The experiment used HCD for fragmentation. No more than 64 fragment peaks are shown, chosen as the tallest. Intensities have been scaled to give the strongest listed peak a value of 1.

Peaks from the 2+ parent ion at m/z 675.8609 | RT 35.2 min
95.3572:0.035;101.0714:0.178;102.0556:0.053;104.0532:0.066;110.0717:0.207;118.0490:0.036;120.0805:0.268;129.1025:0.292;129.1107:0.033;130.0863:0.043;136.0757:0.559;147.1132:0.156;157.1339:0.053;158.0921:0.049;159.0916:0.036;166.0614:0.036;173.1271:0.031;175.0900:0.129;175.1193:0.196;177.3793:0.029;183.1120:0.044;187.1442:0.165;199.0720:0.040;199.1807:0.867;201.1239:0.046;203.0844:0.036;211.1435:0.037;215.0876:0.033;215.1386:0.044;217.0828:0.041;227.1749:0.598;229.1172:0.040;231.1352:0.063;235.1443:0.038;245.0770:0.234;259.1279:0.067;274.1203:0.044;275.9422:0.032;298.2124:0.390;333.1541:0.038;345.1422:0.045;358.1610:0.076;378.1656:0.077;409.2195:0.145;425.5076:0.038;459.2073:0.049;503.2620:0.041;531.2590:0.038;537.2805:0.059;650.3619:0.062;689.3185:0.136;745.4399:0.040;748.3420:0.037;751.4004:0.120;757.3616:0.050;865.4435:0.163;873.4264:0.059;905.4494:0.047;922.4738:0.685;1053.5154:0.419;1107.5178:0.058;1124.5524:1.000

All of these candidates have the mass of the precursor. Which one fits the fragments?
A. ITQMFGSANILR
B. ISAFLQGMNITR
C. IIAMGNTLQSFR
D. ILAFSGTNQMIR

Answer: C
Ion types: b and y; matched: 2 for A, 2 for B, 9 for C and 5 for D.

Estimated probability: 99%
Explained peaks:
  1124.5524 y10
  199.1807 a2
  922.4738 y8
  227.1749 b2
  1053.5154 y9
  298.2124 b3
  120.0805 Imm-F
  175.1193 y1
  101.0714 Imm-Q
  187.1442 int TL-CO
  409.2195 y3
  175.0900 int AM-CO
  104.0532 Imm-M
  650.3619 y5
  537.2805 y4
  1107.5178 y10-NH3
  158.0921 y1-NH3
  905.4494 y8-NH3
  215.1386 int TL
  203.0844 int AM